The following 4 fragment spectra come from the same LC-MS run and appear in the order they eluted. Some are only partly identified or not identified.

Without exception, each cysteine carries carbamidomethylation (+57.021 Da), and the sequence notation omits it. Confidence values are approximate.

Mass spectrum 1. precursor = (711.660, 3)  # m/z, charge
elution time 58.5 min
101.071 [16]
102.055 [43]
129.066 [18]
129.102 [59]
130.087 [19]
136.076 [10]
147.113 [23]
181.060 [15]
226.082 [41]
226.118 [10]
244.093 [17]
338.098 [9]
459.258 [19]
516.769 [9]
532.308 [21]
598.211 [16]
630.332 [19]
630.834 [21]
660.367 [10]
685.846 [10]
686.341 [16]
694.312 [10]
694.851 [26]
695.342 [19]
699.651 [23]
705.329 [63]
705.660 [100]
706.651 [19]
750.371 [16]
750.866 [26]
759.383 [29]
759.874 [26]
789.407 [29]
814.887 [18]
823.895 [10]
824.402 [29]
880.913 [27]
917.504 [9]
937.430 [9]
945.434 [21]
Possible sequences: {"Q[Deamidated]NENEEENLDKEQTGNLK": 0.45, "QN[Deamidated]ENEEENLDKEQTGNLK": 0.45, "QNENEEENLDKEQTGNLK at M+1": 0.10}
Annotation (first sequence): immonium Q = 101.071 | a1+ = 102.055 | y1-H2O+ = 129.102 | y1-NH3+ = 130.087 | y1+ = 147.113 | b2-H2O+ = 226.082 | b2+ = 244.093 | y8++ = 459.258 | y9++ = 516.769 | y5+ = 532.308 | b5-H2O+ = 598.211 | y11++ = 630.332 | y11++ iso1 = 630.834 | y6+ = 660.367 | y12-H2O++ = 685.846 | y12-NH3++ = 686.341 | y12++ = 694.851 | precursor-H2O+++ = 705.660 | y13-H2O++ = 750.371 | y13-NH3++ = 750.866 | y13++ = 759.383 | y7+ = 789.407 | y14-H2O++ = 814.887 | y14++ = 823.895 | y15++ = 880.913 | y8+ = 917.504 | y16++ = 945.434

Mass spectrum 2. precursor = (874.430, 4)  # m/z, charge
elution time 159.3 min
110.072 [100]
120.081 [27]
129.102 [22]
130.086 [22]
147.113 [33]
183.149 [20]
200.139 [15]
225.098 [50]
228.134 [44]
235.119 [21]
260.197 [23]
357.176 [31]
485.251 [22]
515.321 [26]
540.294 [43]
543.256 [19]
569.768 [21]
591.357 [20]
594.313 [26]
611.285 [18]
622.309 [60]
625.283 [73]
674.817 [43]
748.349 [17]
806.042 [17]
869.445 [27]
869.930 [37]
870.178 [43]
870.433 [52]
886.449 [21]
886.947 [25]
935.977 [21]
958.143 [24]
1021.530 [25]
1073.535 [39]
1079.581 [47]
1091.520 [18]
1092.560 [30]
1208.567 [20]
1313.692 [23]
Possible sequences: {"HSLFHPEDTGQVFQVSHSFPHPLYDMSLLK at M+1": 0.90}
Formula: C161H233N41O45S | Backbone bonds with an ion: 14 of 29
Annotation: immonium H = 110.072 | immonium F = 120.081 | y1-H2O+ = 129.102 | y1-NH3+ = 130.086 | y1+ = 147.113 | int. QV-CO = 200.139 | b2+ = 225.098 | int. QV = 228.134 | int. HP = 235.119 | y2+ = 260.197 | b4+ = 485.251 | y9++ = 540.294 | y5+ = 591.357 | a5+ = 594.313 | b5+ = 622.309 | b11++ = 625.283 | b12++ = 674.817 | b13++ = 748.349 | y7+ = 869.445 | precursor-NH3++++ = 869.930 | precursor-NH3++++ iso1 = 870.178 | precursor-NH3++++ iso2 = 870.433 | y15++ = 886.449 | y15++ iso1 = 886.947 | y16++ = 935.977 | y25+++ = 958.143 | y18++ = 1073.535 | y9+ = 1079.581 | y11+ = 1313.692

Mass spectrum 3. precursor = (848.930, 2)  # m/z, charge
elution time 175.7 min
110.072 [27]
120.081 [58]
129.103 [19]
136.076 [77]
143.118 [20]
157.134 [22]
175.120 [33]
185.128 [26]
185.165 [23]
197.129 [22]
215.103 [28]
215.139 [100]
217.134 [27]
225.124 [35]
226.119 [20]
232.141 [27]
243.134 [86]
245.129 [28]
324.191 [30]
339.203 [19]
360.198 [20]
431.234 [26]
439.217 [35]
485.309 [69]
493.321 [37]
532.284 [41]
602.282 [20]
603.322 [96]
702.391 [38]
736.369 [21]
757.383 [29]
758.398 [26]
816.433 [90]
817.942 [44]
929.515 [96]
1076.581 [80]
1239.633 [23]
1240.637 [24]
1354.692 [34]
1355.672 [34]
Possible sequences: {"ELVDYFLNVATAQGR at M+1": 0.90}
Formula: C76H118N20O24 | Backbone bonds with an ion: 13 of 14
Annotation: immonium F = 120.081 | immonium Y = 136.076 | y1+ = 175.120 | int. VD = 215.103 | a2+ = 215.139 | b2-H2O+ = 225.124 | y2+ = 232.141 | b2+ = 243.134 | b3-H2O+ = 324.191 | y3+ = 360.198 | y4+ = 431.234 | b4-H2O+ = 439.217 | y5+ = 532.284 | b5-H2O+ = 602.282 | y6+ = 603.322 | y7+ = 702.391 | y8+ = 816.433 | y9+ = 929.515 | y10+ = 1076.581 | y11+ = 1239.633 | y11+ iso1 = 1240.637 | y12+ = 1354.692

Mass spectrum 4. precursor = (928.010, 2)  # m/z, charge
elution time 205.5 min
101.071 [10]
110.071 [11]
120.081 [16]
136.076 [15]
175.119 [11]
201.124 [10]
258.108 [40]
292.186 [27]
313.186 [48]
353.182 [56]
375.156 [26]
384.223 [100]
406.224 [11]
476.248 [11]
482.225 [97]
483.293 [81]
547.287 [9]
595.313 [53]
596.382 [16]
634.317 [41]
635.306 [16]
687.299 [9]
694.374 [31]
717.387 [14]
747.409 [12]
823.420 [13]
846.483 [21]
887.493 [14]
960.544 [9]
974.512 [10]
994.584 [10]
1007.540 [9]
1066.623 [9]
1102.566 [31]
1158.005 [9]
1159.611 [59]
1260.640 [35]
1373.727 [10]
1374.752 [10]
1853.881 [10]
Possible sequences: {"[Acetyl]-GLVAVITGGASGLGLATAER": 0.90}
Formula: C80H139N23O27 | Backbone bonds with an ion: 10 of 19
Annotation: y1+ = 175.119 | y4+ = 476.248 | y5+ = 547.287 | y7+ = 717.387 | y9+ = 887.493 | y10+ = 974.512 | b12-H2O+ = 1007.540 | y12+ = 1102.566 | y13+ = 1159.611 | y14+ = 1260.640 | y15+ = 1373.727

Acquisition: The sample under study is from Homo sapiens. Conditions of this sample: material: prostate tissue, FFPE radical prostatectomy; method: Super-SILAC spike-in standard, Q Exactive; extract: whole cell protein extract, FASP digest, SAX fractionation. Digestion was done with trypsin. The experiment used HCD for fragmentation.